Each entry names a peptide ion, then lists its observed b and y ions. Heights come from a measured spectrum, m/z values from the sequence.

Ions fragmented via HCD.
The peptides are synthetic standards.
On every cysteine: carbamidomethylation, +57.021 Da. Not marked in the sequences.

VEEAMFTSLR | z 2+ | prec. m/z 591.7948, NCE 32
pic 175.119 / 12 <y1+>
pic 229.118 / 64 <b2+>
pic 288.203 / 4 <y2+>
pic 358.161 / 16 <b3+>
pic 375.235 / 11 <y3+>
pic 377.699 / 1 <y6++>
pic 429.198 / 8 <b4+>
pic 476.283 / 31 <y4+>
pic 623.351 / 61 <y5+>
pic 754.392 / 49 <y6+>
pic 825.429 / 54 <y7+>
pic 954.471 / 100 <y8+>
pic 1083.514 / 21 <y9+>

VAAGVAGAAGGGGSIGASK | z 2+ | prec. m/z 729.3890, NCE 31
pic 147.113 / 8 <y1+>
pic 171.113 / 21 <b2+>
pic 234.145 / 11 <y2+>
pic 242.150 / 11 <b3+>
pic 299.171 / 70 <b4+>
pic 305.182 / 5 <y3+>
pic 362.203 / 25 <y4+>
pic 398.240 / 24 <b5+>
pic 469.277 / 7 <b6+>
pic 475.287 / 11 <y5+>
pic 526.298 / 6 <b7+>
pic 562.320 / 5 <y6+>
pic 597.336 / 7 <b8+>
pic 619.341 / 9 <y7+>
pic 676.362 / 10 <y8+>
pic 733.384 / 13 <y9+>
pic 790.405 / 65 <y10+>
pic 861.442 / 55 <y11+>
pic 932.480 / 24 <y12+>
pic 989.501 / 88 <y13+>
pic 1060.538 / 100 <y14+>
pic 1159.607 / 12 <y15+>
pic 1216.628 / 10 <y16+>
pic 1287.665 / 6 <y17+>

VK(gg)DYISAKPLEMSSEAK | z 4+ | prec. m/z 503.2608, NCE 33
pic 147.113 / 42 <y1+>
pic 218.150 / 31 <y2+>
pic 326.652 / 4 <y6++>
pic 342.214 / 7 <b2+>
pic 347.193 / 8 <y3+>
pic 434.225 / 21 <y4+>
pic 457.241 / 15 <b3+>
pic 496.242 / 10 <y9++>
pic 521.257 / 83 <y5+>
pic 558.806 / 6 <b9++>
pic 560.289 / 24 <y10++>
pic 595.808 / 5 <y11++>
pic 620.304 / 64 <b4+>
pic 639.324 / 42 <y12++>
pic 652.297 / 41 <y6+>
pic 679.869 / 9 <b11++>
pic 695.866 / 6 <y13++>
pic 733.388 / 15 <b5+>
pic 777.398 / 5 <y14++>
pic 891.457 / 7 <b7+>
pic 894.424 / 7 <y8+>
pic 991.477 / 100 <y9+>

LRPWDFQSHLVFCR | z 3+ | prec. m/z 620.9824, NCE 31
pic 175.119 / 11 <y1+>
pic 270.192 / 24 <b2+>
pic 334.679 / 2 <b5++>
pic 335.150 / 6 <y2+>
pic 408.214 / 7 <b6++>
pic 416.218 / 32 <y6++>
pic 459.734 / 14 <y7++>
pic 472.243 / 9 <b7++>
pic 482.218 / 36 <y3+>
pic 515.759 / 8 <b8++>
pic 523.764 / 2 <y8++>
pic 553.325 / 3 <b4+>
pic 581.286 / 100 <y4+>
pic 584.288 / 45 <b9++>
pic 597.298 / 30 <y9++>
pic 640.830 / 25 <b10++>
pic 654.811 / 5 <y10++>
pic 668.352 / 60 <b5+>
pic 690.365 / 13 <b11++>
pic 694.370 / 86 <y5+>
pic 747.851 / 4 <y11++>
pic 763.899 / 4 <b12++>
pic 796.377 / 29 <y12++>
pic 815.420 / 17 <b6+>
pic 831.429 / 22 <y6+>
pic 843.914 / 1 <b13++>
pic 918.461 / 24 <y7+>
pic 943.478 / 17 <b7+>
pic 1030.510 / 31 <b8+>
pic 1046.520 / 3 <y8+>
pic 1167.569 / 3 <b9+>
pic 1308.615 / 2 <y10+>